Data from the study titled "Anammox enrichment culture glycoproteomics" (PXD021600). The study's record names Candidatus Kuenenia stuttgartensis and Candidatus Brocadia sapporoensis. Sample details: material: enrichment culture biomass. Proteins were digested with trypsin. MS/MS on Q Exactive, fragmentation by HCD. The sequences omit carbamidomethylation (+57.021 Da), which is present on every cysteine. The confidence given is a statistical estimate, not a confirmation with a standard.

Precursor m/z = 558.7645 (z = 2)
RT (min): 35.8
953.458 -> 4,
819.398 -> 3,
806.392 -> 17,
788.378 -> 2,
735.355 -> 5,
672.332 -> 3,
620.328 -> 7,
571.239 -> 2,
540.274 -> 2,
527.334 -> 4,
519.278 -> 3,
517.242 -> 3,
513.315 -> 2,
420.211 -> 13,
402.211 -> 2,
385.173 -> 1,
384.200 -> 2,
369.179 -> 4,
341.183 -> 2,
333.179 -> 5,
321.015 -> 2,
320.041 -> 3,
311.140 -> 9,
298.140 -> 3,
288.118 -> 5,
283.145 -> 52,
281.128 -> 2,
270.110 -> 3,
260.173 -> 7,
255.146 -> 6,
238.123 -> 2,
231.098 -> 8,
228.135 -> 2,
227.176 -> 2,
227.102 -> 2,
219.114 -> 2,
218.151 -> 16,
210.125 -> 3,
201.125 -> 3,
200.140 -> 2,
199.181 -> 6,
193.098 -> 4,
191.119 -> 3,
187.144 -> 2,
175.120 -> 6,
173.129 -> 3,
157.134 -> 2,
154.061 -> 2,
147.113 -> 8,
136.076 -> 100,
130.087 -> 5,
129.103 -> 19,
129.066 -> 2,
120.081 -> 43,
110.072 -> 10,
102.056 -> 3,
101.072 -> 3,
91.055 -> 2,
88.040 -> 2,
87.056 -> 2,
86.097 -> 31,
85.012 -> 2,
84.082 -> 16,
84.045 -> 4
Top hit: YFADTVSDAK
Confidence: very strong, 99%
Mods: none
Formula: C50H73N11O18
Precursor error: +0.8 ppm
Share of listed intensity explained: 69%
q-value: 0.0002
From protein: peptidylprolyl isomerase (surA, Q1PW67)
Position in protein: 166-175
Taxon: Kuenenia stuttgartiensis
Observed mass: 1115.514 Da
Peak labels: K-NH3 immonium 84.08, D immonium 88.04, F immonium 120.08, y1-H2O 129.10, y1-NH3 130.09, Y immonium 136.08, y1 147.11, internal FA-CO 191.12, y2-H2O 200.14, y2-NH3 201.13, y2 218.15, internal FA 219.11, internal ADT-H2O 270.11, a2 283.15, internal ADT 288.12, b2 311.14, y3 333.18, y4 420.21, y5 519.28, y6 620.33, y7 735.36, y8-H2O 788.38, y8 806.39, y9 953.46